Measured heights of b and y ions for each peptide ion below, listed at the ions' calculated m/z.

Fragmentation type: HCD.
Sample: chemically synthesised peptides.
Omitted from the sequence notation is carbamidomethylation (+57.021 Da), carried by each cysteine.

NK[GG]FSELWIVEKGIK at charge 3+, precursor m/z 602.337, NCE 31
> 147.113[17%] y1
> 260.197[2%] y2
> 317.218[13%] y3
> 337.216[8%] y6^2+
> 357.188[28%] b2
> 393.758[19%] y7^2+
> 417.211[2%] b6^2+
> 445.313[18%] y4
> 486.797[18%] y8^2+
> 504.257[10%] b3
> 510.251[8%] b7^2+
> 543.340[7%] y9^2+
> 566.793[2%] b8^2+
> 574.356[34%] y5
> 591.289[4%] b4
> 607.861[4%] y10^2+
> 651.377[24%] y11^2+
> 673.424[100%] y6
> 720.331[21%] b5
> 724.911[74%] y12^2+
> 773.407[4%] b12^2+
> 786.508[73%] y7
> 833.415[50%] b6
> 845.980[13%] y13^2+
> 972.588[31%] y8
> 1019.495[25%] b7
> 1085.672[6%] y9
> 1132.579[5%] b8
> 1301.746[2%] y11

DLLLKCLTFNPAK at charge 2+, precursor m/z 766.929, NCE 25
> 147.113[15%] y1
> 229.118[44%] b2
> 315.203[100%] y3
> 342.202[73%] b3
> 455.286[16%] b4
> 539.789[14%] y9^2+
> 596.331[57%] y10^2+
> 652.873[76%] y11^2+
> 709.415[10%] y12^2+
> 1078.571[77%] y9
> 1191.655[46%] y10
> 1218.655[32%] b10
> 1304.740[8%] y11
> 1386.745[5%] b12

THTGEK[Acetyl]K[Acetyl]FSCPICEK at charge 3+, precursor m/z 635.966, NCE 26
> 147.113[10%] y1
> 239.114[12%] b2
> 276.155[2%] y2
> 323.665[20%] y5^2+
> 340.162[3%] b3
> 348.669[2%] b6^2+
> 403.680[9%] y6^2+
> 433.722[49%] b7^2+
> 436.186[25%] y3
> 447.196[2%] y7^2+
> 507.256[16%] b8^2+
> 520.731[3%] y8^2+
> 526.226[7%] b5
> 549.270[3%] y4
> 550.772[14%] b9^2+
> 630.788[3%] b10^2+
> 646.323[100%] y5
> 696.331[20%] b6
> 806.354[39%] y6
> 866.437[45%] b7
> 893.386[76%] y7
> 1013.505[12%] b8
> 1040.454[43%] y8
> 1100.537[7%] b9
> 1210.559[3%] y9
> 1260.568[6%] b10

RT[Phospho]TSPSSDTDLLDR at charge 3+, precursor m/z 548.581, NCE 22
> 175.119[9%] y1
> 290.146[27%] y2
> 355.647[17%] b6^2+
> 366.698[14%] y6^2+
> 403.230[62%] y3
> 456.677[11%] b8^2+
> 467.727[17%] y8^2+
> 507.200[44%] b9^2+
> 516.314[61%] y4
> 526.202[67%] b4
> 559.770[29%] y10^2+
> 564.714[32%] b10^2+
> 631.341[100%] y5
> 710.287[43%] b6
> 732.389[62%] y6
> 797.319[17%] b7
> 847.416[34%] y7
> 934.448[25%] y8
> 1128.421[23%] b10

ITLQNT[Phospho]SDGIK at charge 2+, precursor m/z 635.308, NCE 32
> 147.113[97%] y1
> 215.139[100%] b2
> 317.218[56%] y3
> 519.277[26%] y5
> 814.334[49%] y7
> 1055.477[63%] y9
> 1156.525[43%] y10

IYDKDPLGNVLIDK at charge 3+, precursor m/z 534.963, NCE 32
> 147.113[20%] y1
> 262.140[60%] y2
> 277.155[19%] b2
> 294.192[1%] y5^2+
> 318.155[3%] b5^2+
> 366.682[14%] b6^2+
> 375.224[43%] y3
> 392.182[5%] b3
> 436.266[1%] y8^2+
> 451.735[2%] b8^2+
> 484.792[13%] y9^2+
> 488.308[58%] y4
> 508.756[4%] b9^2+
> 520.277[5%] b4
> 542.306[4%] y10^2+
> 558.290[2%] b10^2+
> 587.376[21%] y5
> 606.353[26%] y11^2+
> 635.304[27%] b5
> 663.867[36%] y12^2+
> 701.419[18%] y6
> 732.356[31%] b6
> 745.398[53%] y13^2+
> 758.441[94%] y7
> 845.440[6%] b7
> 871.525[10%] y8
> 902.462[8%] b8
> 968.578[100%] y9
> 1016.505[10%] b9
> 1083.604[32%] y10
> 1115.573[5%] b10
> 1211.699[2%] y11
> 1228.657[4%] b11

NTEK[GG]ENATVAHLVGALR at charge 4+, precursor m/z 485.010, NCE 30
> 175.119[16%] y1
> 216.098[20%] b2
> 288.203[2%] y2
> 345.140[4%] b3
> 359.240[3%] y3
> 383.240[50%] y7^2+
> 416.262[57%] y4
> 418.759[58%] y8^2+
> 468.293[59%] y9^2+
> 515.330[79%] y5
> 518.817[100%] y10^2+
> 531.634[7%] y14^3+
> 554.335[53%] y11^2+
> 608.331[8%] y16^3+
> 611.357[24%] y12^2+
> 628.414[63%] y6
> 675.878[23%] y13^2+
> 765.473[22%] y7
> 836.510[24%] y8
> 935.578[5%] y9

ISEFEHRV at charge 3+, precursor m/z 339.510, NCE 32
> 118.086[2%] y1
> 201.123[1%] b2
> 206.127[14%] y3^2+
> 270.648[2%] y4^2+
> 274.187[22%] y2
> 344.182[14%] y5^2+
> 408.704[2%] y6^2+
> 411.246[100%] y3
> 452.220[4%] y7^2+
> 540.289[58%] y4
> 687.357[81%] y5
> 816.400[4%] y6

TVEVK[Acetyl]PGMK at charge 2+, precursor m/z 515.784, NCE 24
> 147.113[2%] y1
> 201.123[40%] b2
> 330.166[10%] b3
> 415.726[7%] y7^2+
> 429.234[3%] b4
> 432.228[26%] y4
> 465.260[4%] y8^2+
> 599.340[2%] b5
> 602.333[13%] y5
> 701.401[20%] y6
> 830.444[100%] y7
> 929.512[2%] y8

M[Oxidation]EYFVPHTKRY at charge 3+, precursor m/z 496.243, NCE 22
> 277.085[21%] b2
> 401.222[46%] y6^2+
> 440.149[12%] b3
> 450.756[17%] y7^2+
> 524.290[50%] y8^2+
> 567.325[8%] y4
> 605.822[100%] y9^2+
> 670.343[29%] y10^2+
> 801.437[12%] y6

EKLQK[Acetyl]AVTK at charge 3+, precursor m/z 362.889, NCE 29
> 147.113[49%] y1
> 174.118[2%] y3^2+
> 248.160[100%] y2
> 258.145[5%] b2
> 294.689[4%] y5^2+
> 347.229[46%] y3
> 371.229[4%] b3
> 418.266[55%] y4
> 479.308[4%] y8^2+
> 588.372[16%] y5
> 716.430[2%] y6
> 829.514[2%] y7